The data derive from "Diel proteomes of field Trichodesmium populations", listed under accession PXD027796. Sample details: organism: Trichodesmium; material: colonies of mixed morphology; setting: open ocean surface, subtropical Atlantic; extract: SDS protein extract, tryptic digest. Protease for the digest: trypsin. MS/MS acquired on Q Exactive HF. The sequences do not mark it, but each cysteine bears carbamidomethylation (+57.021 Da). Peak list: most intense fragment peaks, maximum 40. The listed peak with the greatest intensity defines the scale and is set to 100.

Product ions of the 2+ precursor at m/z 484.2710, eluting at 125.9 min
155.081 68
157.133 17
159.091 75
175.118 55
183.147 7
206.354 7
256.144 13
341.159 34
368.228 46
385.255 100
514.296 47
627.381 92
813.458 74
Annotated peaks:
mz,ion
175.118,y1
385.255,y3
514.296,y4
627.381,y5
813.458,y6
155.081,b2
341.159,b3
368.228,y3-NH3
159.091,Imm-W
First choice: GPWLEPLR - 0.99
Calculated mass: 966.5287 Da
Error: -1.3 ppm
Cleavages seen: 5 of 7
Measured neutral mass: 966.527 Da
Stretches of unproven order: G1-P2, P6-L7